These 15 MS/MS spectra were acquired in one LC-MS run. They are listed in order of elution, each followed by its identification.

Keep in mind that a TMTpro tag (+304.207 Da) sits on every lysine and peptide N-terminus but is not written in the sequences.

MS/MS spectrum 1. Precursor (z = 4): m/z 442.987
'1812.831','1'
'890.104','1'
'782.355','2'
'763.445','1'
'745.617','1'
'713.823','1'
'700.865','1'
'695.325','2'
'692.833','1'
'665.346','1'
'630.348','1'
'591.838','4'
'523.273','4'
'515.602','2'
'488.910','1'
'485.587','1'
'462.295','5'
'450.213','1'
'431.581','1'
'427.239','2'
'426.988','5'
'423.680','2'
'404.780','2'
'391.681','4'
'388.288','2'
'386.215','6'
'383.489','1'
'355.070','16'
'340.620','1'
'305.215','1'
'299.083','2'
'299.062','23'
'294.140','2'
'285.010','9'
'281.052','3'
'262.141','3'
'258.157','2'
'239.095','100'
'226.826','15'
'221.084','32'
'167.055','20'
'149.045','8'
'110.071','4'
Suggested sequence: AKDSGDHQM[Oxidation]R - 90%
Modified residues: oxidation on M9
Fragment annotation: 386.22 y3-CH4SO | 462.30 b3++ | 426.99 prec-CH4SO++++ | 391.68 y7-CH4SO++ | 523.27 y4-CH4SO | 591.84 b6++ | 110.07 Imm-H | 262.14 y4-CH4SO++ | 427.24 prec-CH4SO++++ iso1 | 258.16 y2-CH4SO | 404.78 b2++ | 695.33 y6-CH4SO | 782.36 y7-CH4SO | 423.68 y7++ | 294.14 y4++ | 450.21 y3 | 305.22 whole tag

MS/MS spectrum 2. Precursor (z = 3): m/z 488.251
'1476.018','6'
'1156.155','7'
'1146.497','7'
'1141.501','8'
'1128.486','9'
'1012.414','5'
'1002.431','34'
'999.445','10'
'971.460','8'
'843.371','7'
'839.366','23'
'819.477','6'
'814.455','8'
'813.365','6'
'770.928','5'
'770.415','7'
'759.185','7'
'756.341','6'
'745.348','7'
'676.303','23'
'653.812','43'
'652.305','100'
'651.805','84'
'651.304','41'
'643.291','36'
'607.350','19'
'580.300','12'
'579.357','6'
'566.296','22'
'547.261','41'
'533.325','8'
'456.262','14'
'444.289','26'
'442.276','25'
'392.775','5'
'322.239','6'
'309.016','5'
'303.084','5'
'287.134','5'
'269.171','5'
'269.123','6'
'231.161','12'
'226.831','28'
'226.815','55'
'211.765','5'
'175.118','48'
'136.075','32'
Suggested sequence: RYYEGWER - 99%
Modified residues: only the fixed ones
Fragment annotation: 175.12 y1 | 547.26 y4 | 1002.43 y7 | 136.08 Imm-Y | 676.30 y5 | 839.37 y6 | 607.35 b2-NH3 | 231.16 b1++ | 580.30 b6++ | 770.42 b3-NH3 | 287.13 y2-NH3

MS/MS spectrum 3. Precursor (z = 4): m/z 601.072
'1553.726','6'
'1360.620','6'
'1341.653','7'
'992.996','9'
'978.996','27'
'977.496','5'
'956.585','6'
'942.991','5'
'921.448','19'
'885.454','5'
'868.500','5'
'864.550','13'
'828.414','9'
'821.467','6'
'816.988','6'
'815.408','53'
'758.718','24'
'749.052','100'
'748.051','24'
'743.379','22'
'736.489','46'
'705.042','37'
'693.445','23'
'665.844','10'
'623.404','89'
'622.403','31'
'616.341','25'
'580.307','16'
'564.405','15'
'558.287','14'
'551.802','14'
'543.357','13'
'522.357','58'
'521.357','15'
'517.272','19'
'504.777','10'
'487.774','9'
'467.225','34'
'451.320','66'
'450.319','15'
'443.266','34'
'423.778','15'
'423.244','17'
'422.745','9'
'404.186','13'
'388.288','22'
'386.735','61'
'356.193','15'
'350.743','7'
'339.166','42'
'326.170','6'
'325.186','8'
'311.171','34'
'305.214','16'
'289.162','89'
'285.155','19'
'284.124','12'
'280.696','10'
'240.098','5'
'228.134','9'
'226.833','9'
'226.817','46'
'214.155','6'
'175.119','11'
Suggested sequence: VRPDMAQNNADRLVIDGGR - 99%
Modified residues: only the fixed ones
Fragment annotation: 289.16 y3 | 386.74 b4++ | 815.41 y15++ | 705.04 b16+++ | 443.27 y8++ | 616.34 y6 | 921.45 y17++ | 517.27 y5 | 305.21 whole tag | 558.29 b12+++ | 551.80 b7++ | 404.19 y4 | 543.36 b2-NH3 | 175.12 y1 | 665.84 b9++ | 280.70 b2++ | 487.77 b6++ | 828.41 b12-NH3++ | 868.50 y8-NH3

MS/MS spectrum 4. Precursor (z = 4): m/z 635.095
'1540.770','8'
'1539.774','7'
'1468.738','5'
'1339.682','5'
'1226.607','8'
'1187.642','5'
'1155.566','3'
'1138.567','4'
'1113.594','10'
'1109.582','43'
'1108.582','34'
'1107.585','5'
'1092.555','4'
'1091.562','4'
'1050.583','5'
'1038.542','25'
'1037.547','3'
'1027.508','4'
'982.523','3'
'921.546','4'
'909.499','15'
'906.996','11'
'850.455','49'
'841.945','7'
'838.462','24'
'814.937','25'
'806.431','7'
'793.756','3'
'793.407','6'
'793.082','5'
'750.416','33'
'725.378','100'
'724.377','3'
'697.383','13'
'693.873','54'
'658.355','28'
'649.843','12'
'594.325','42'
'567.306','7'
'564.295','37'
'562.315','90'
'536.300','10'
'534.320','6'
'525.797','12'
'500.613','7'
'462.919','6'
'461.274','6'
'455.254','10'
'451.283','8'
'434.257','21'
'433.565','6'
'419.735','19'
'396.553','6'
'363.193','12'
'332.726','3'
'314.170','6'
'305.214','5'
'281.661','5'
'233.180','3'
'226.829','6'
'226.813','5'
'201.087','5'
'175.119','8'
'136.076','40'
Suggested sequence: EQYLAELAQHEQEGKR - 99%
Modified residues: only the fixed ones
Fragment annotation: 725.38 b3 | 562.32 b2 | 693.87 y9++ | 850.46 y12++ | 594.33 y7++ | 136.08 Imm-Y | 750.42 y10++ | 658.36 y8++ | 1038.54 b6 | 814.94 y11++ | 838.46 b4 | 434.26 b1 | 909.50 b5 | 697.38 a3 | 525.80 y6++ | 649.84 y8-NH3++ | 907.00 y13++ | 175.12 y1 | 806.43 y11-NH3++ | 500.61 y10+++ | 567.31 y12+++ | 841.95 y12-NH3++ | 396.55 y7+++ | 462.92 y9+++ | 461.27 y5++ | 314.17 int(LAE) | 534.32 a2 | 201.09 int(AE) | 1050.58 y6 | 305.21 whole tag | 1187.64 y7 | 921.55 y5 | 332.73 y3++

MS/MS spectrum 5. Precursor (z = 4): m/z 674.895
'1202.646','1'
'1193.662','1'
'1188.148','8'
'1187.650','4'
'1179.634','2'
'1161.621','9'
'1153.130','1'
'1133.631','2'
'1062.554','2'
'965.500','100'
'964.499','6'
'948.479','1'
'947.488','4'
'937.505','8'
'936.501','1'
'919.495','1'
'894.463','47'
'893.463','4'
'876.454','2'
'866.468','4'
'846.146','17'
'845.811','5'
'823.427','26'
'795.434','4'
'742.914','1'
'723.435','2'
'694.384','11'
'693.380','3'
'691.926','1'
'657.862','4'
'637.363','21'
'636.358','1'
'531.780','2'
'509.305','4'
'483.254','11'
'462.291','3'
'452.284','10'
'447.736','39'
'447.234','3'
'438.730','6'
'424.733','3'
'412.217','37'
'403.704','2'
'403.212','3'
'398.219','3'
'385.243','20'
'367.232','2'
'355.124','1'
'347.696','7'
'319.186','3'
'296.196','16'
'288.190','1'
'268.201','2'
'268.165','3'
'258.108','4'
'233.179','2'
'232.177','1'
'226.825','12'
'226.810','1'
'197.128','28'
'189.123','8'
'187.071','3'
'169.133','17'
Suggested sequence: AKDFEDAVEKAEK - 90%
Modified residues: only the fixed ones
Fragment annotation: 657.86 b6++ | 462.29 b3++ | 693.38 b7++ | 691.93 y7++ | 742.91 b8++ | 936.50 y11-NH3++

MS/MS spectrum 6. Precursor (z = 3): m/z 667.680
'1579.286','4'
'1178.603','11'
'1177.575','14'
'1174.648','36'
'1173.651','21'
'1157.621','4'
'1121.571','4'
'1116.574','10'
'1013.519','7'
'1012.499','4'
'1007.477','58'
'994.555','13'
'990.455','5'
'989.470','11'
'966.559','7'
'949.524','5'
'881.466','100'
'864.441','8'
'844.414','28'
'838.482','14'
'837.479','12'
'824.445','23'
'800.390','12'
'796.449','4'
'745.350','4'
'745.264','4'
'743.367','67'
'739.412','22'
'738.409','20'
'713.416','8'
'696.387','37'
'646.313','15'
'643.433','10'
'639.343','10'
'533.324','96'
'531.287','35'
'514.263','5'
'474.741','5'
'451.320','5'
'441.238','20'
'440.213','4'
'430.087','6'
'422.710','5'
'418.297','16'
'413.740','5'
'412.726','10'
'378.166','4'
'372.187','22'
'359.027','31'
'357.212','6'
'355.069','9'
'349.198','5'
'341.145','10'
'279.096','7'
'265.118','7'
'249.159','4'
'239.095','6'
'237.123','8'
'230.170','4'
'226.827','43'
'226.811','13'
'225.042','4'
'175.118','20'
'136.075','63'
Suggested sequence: LDYQGIYTPDQVER - 99%
Modified residues: only the fixed ones
Fragment annotation: 881.47 b5 | 533.32 b2 | 743.37 y6 | 136.08 Imm-Y | 1007.48 y8 | 696.39 b3 | 531.29 y4 | 844.41 y7 | 824.45 b4 | 372.19 y6++ | 175.12 y1 | 418.30 b1 | 646.31 y5 | 1177.58 y10 | 994.56 b6 | 989.47 y8-H2O | 341.15 int(PDQ) | 237.12 int(YT-CO) | 864.44 b5-NH3 | 265.12 int(YT) | 279.10 int(DY) | 966.56 a6 | 990.46 y8-NH3 | 422.71 y7++ | 514.26 y4-NH3 | 440.21 int(PDQV) | 1157.62 b7 | 796.45 a4

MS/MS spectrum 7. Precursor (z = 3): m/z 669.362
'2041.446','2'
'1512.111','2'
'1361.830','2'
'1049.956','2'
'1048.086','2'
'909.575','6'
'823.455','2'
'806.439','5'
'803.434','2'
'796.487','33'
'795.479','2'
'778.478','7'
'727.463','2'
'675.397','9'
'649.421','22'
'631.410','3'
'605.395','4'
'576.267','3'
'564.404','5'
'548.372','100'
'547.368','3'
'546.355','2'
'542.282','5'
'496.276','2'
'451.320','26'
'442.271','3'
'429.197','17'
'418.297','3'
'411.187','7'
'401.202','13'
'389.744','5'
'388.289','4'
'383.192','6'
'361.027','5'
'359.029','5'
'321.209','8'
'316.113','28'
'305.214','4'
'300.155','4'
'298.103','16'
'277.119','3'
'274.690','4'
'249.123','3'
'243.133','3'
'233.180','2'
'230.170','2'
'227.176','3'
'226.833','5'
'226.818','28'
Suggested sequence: LQEMQSEEYLK - 90%
Modified residues: only the fixed ones
Fragment annotation: 451.32 y1 | 675.40 b3 | 564.40 y2 | 806.44 b4 | 305.21 whole tag | 547.37 y2-NH3 | 418.30 b1 | 546.36 b2 | 727.46 y3

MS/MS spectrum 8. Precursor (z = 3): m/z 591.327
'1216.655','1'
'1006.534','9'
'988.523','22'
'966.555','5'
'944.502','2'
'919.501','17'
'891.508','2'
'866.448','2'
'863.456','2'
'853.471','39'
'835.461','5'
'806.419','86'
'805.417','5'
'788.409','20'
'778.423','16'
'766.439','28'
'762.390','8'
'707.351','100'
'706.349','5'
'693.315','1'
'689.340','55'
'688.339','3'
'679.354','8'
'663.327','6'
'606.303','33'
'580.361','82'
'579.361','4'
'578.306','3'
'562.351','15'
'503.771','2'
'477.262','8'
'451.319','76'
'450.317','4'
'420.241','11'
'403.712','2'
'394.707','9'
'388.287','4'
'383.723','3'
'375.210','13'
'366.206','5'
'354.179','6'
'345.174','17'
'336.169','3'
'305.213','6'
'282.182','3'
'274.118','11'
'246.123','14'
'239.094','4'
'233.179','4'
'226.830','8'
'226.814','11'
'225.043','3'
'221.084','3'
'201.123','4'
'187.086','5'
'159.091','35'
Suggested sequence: DGETVISWEK - 99%
Modified residues: only the fixed ones
Fragment annotation: 707.35 b4 | 806.42 b5 | 580.36 y2 | 451.32 y1 | 689.34 b4-H2O | 853.47 y4 | 159.09 Imm-W | 606.30 b3 | 766.44 y3 | 988.52 b7-H2O | 788.41 b5-H2O | 919.50 b6 | 778.42 a5 | 562.35 y2-H2O | 246.12 int(SW-CO) | 375.21 y3-NH3++ | 274.12 int(SW) | 420.24 b1 | 1006.53 b7 | 477.26 b2 | 679.35 a4 | 305.21 whole tag | 835.46 y4-H2O | 966.56 y5 | 201.12 int(TV) | 383.72 y3++ | 578.31 a3 | 891.51 a6

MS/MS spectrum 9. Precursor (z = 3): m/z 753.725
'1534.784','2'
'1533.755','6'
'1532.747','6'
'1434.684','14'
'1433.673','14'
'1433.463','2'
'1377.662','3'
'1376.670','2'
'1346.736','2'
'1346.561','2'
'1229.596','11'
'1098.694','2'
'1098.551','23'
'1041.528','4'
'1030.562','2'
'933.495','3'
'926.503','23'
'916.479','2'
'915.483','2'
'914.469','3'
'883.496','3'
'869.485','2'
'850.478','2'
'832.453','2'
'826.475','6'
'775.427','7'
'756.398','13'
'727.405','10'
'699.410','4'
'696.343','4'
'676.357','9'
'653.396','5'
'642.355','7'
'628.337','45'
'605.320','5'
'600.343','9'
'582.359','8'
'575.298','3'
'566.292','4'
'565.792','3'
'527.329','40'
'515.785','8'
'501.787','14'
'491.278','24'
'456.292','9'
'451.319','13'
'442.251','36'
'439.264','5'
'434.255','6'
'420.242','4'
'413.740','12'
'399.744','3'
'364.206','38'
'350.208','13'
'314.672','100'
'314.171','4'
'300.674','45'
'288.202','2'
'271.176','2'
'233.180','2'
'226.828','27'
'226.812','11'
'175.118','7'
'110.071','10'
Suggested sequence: EGHVVGFMGDGINDAPALR - 90%
Modified residues: only the fixed ones
Fragment annotation: 314.67 b3++ | 628.34 b3 | 527.33 y5 | 364.21 b4++ | 442.25 b6++ | 491.28 b2 | 1098.55 y11 | 926.50 y9 | 1434.68 y14 iso1 | 1433.67 y14 | 756.40 y7 | 413.74 b5++ | 1229.60 y12 | 110.07 Imm-H | 727.41 b4 | 456.29 y4 | 600.34 a3 | 515.79 b7++ | 175.12 y1 | 642.36 y6 | 1533.76 y15 iso1 | 1532.75 y15 | 826.48 b5 | 434.26 b1 | 439.26 y4-NH3 | 1041.53 y10 | 699.41 a4 | 883.50 b6 | 1377.66 y13 iso1 | 1376.67 y13 | 869.49 y8 | 1030.56 b7 | 288.20 y2 | 271.18 y2-NH3

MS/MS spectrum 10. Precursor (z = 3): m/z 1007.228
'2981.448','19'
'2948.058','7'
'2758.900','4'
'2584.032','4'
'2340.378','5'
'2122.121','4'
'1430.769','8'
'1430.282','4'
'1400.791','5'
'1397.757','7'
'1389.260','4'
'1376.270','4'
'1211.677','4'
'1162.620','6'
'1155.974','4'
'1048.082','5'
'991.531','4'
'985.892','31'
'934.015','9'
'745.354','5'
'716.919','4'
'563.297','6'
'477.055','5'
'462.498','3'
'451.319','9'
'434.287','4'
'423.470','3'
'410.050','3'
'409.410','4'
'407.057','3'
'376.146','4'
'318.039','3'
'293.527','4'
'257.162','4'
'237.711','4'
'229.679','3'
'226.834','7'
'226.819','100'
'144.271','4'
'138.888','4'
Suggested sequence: EEIEGSGILSKDDIIDVM[Oxidation]K - 90%
Modified residues: oxidation on M18
Fragment annotation: 985.89 prec-CH4SO+++ | 934.02 b12++ | 451.32 y1 | 563.30 b2 | 1048.08 b14++ | 1211.68 b17++ | 991.53 b13++ | 434.29 y1-NH3

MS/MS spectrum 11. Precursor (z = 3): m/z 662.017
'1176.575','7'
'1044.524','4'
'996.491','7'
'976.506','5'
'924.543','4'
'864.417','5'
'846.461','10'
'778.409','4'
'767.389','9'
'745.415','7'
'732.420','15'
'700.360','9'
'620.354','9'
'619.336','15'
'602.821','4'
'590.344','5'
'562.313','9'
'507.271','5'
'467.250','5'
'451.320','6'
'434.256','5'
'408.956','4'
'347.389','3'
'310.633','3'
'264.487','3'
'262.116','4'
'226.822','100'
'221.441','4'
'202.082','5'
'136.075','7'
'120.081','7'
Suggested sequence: DSLM[Oxidation]LQLYPDAELR - 90%
Modified residues: oxidation on M4
Fragment annotation: 700.36 y6 | 767.39 b4 | 620.35 b3 | 136.08 Imm-Y | 507.27 b2 | 976.51 y8

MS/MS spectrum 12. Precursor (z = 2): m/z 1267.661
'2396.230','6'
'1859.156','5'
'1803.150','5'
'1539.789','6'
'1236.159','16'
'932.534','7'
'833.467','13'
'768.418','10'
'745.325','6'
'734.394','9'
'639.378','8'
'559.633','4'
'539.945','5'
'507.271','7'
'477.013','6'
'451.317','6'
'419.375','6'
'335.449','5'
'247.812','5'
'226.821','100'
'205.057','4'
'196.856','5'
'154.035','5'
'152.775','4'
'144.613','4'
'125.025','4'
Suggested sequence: DSVGAVVM[Oxidation]GPYADLAEGMK - 90%
Modified residues: oxidation on M8
Fragment annotation: 833.47 b6 | 768.42 y4 | 734.39 b5 | 639.38 y3 | 932.53 b7 | 507.27 b2 | 451.32 y1

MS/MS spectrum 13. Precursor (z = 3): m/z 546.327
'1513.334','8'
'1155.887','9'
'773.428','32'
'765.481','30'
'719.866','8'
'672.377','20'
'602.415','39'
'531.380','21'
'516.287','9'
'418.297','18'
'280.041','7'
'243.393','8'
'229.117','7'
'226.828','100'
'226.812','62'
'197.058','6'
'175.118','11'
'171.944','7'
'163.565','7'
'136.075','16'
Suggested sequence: LIAYVTGVQNVR - 99%
Modified residues: only the fixed ones
Fragment annotation: 602.42 b3 | 773.43 y7 | 765.48 b4 | 531.38 b2 | 672.38 y6 | 418.30 b1 | 136.08 Imm-Y | 175.12 y1 | 516.29 y4

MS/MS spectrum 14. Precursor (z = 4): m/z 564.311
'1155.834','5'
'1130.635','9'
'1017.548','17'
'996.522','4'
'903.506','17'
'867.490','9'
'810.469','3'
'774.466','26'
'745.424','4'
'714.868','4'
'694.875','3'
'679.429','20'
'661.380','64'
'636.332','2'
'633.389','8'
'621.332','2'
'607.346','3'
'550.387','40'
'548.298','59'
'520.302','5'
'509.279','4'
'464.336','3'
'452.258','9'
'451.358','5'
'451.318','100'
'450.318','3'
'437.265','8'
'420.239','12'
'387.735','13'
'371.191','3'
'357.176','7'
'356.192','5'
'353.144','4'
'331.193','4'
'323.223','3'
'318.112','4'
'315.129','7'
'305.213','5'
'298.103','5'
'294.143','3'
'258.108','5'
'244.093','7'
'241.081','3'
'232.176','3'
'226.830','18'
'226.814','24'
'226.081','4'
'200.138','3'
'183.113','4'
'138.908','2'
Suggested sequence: DQLLENLQEGMEVK - 99%
Modified residues: only the fixed ones
Fragment annotation: 451.32 y1 | 661.38 b3 | 548.30 b2 | 550.39 y2 | 774.47 b4 | 679.43 y3 | 1017.55 b6 | 903.51 b5 | 420.24 b1 | 867.49 y5 | 1130.64 b7 | 633.39 a3 | 315.13 int(QEG) | 244.09 int(EN) | 357.18 int(LEN) | 305.21 whole tag | 258.11 int(QE) | 520.30 a2 | 356.19 int(NLQ) | 318.11 int(EGM) | 226.08 int(EN-H2O) | 371.19 int(LQE) | 810.47 y4

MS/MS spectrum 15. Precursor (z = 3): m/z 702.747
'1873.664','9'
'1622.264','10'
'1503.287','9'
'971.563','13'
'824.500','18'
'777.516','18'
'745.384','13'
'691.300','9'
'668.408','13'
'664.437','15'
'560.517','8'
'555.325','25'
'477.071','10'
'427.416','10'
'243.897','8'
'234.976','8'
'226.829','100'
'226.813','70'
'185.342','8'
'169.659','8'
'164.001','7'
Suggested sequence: VIFLTADAFGVLPPVSR - 90%
Modified residues: only the fixed ones
Fragment annotation: 555.33 y5 | 824.50 y8 | 777.52 b4 | 664.44 b3 | 971.56 y9 | 668.41 y6

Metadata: Enzymatic digestion was performed using trypsin. Acquired on Orbitrap Fusion Lumos.